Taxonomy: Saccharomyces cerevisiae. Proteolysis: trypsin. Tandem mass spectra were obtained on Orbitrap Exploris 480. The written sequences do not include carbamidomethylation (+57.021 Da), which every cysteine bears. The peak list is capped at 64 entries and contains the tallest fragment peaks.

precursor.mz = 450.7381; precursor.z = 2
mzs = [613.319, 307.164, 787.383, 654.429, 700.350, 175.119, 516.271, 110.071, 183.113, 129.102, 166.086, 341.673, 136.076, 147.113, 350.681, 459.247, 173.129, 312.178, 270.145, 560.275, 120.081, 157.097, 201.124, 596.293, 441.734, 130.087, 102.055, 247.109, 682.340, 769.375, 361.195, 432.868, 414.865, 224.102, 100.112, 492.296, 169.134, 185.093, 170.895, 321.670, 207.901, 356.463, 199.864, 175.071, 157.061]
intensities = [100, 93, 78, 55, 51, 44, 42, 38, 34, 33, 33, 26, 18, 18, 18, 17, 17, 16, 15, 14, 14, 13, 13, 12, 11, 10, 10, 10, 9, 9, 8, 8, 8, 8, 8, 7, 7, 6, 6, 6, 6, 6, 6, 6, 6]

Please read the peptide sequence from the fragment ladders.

At charge 2+, a precursor m/z of 450.7381 gives a neutral mass of 899.462 Da.

y series, reading in from the C-terminus, initial value water plus a proton (19.018):
y1 175.119: +156.101 = R
y2 312.178: +137.059 = H
y3 459.247: +147.069 = F
y4 516.271: +57.024 = G
y5 613.319: +97.048 = P
y6 700.350: +87.031 = S
y7 787.383: +87.033 = S
Subtract the last y ion from the whole peptide (MH+): 113.09 = L/I

The assignment is LSSPGFHR, and calculation gives its mass as 899.461 Da. The masses do not tell L from I, so that choice is not read from the ladders.

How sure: 99%
Interpreted peaks: 110.071 -> H immonium, 120.081 -> F immonium, 157.061 -> int. SS-H2O, 157.097 -> int. SP-CO, 173.129 -> a2+, 175.071 -> int. SS, 175.119 -> y1+, 183.113 -> b2-H2O+, 185.093 -> int. SP, 201.124 -> b2+, 270.145 -> b3-H2O+, 307.164 -> y5++, 312.178 -> y2+, 341.673 -> y6-H2O++, 350.681 -> y6++, 441.734 -> parent-H2O++, 459.247 -> y3+, 516.271 -> y4+, 596.293 -> y5-NH3+, 613.319 -> y5+, 682.340 -> y6-H2O+, 700.350 -> y6+, 769.375 -> y7-H2O+, 787.383 -> y7+